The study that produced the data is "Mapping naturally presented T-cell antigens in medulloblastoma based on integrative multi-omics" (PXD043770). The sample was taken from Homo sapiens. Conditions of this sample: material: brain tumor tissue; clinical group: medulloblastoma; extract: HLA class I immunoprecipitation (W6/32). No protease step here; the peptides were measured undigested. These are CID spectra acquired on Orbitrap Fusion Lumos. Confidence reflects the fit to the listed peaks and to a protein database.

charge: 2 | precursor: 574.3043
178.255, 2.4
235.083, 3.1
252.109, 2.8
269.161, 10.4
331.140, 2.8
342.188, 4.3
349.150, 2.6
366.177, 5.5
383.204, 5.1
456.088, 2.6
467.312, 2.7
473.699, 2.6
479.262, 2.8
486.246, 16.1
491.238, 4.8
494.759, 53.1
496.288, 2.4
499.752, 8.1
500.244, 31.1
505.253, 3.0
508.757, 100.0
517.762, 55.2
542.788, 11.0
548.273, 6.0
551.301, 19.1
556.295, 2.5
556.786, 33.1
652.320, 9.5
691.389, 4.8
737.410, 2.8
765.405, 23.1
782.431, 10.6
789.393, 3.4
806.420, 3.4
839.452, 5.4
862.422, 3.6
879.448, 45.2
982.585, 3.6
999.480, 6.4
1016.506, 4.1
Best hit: GQRYFLNHI (99%)
PTMs: none | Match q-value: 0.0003 | Neutral mass: 1146.594 Da | Order taken from the database: G1-R3
Fragment annotation:
178.255, 2.4 "unassigned"
235.083, 3.1 "unassigned"
252.109, 2.8 "internal NH"
269.161, 10.4 "y2"
331.140, 2.8 "unassigned"
342.188, 4.3 "b3"
349.150, 2.6 "unassigned"
366.177, 5.5 "y3-NH3"
383.204, 5.1 "y3"
456.088, 2.6 "unassigned"
467.312, 2.7 "unassigned"
473.699, 2.6 "unassigned"
479.262, 2.8 "y4-NH3"
486.246, 16.1 "unassigned"
491.238, 4.8 "unassigned"
494.759, 53.1 "unassigned"
496.288, 2.4 "y4"
499.752, 8.1 "b8-H2O++"
500.244, 31.1 "b8-NH3++"
505.253, 3.0 "b4"
508.757, 100.0 "b8++"
517.762, 55.2 "unassigned"
542.788, 11.0 "unassigned"
548.273, 6.0 "unassigned"
551.301, 19.1 "unassigned"
556.295, 2.5 "unassigned"
556.786, 33.1 "unassigned"
652.320, 9.5 "b5"
691.389, 4.8 "unassigned"
737.410, 2.8 "a6"
765.405, 23.1 "b6"
782.431, 10.6 "unassigned"
789.393, 3.4 "y6-NH3"
806.420, 3.4 "y6"
839.452, 5.4 "unassigned"
862.422, 3.6 "b7-NH3"
879.448, 45.2 "b7"
982.585, 3.6 "unassigned"
999.480, 6.4 "b8-NH3"
1016.506, 4.1 "b8"